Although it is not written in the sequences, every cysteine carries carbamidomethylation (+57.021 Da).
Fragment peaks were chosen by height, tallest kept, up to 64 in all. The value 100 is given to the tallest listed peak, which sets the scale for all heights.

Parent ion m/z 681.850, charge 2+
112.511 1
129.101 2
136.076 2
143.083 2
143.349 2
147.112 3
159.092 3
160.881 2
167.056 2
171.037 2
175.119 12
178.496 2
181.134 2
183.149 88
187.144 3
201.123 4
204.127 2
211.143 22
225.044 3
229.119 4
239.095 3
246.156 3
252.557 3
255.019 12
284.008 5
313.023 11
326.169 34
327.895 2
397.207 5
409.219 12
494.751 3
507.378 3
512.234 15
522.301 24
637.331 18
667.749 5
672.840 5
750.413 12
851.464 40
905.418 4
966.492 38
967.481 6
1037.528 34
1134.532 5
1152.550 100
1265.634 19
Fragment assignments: y1 at 175.119, y2 at 246.156, y3 at 409.219, y4 at 522.301, y5 at 637.331, y6 at 750.413, y7 at 851.464, y8 at 966.492, y9 at 1037.528, y10 at 1152.550, y11 at 1265.634, b2 at 211.143, b3 at 326.169, b4 at 397.207, b5 at 512.234, y10-H2O at 1134.532, a2 at 183.149, prec-H2O 2+ at 672.840, int(ID-CO) at 201.123, int(ID) at 229.119, Imm-Y at 136.076
Ranked matches:
1. PIDADTIDIYAR (confidence 0.99)
Modified residues: none | Cleavages seen: 11 of 11 | Precursor neutral mass: 1361.685 Da | Order taken from the database: none

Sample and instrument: Organism of origin: Homo sapiens. The digestion used trypsin. Fragmented using HCD.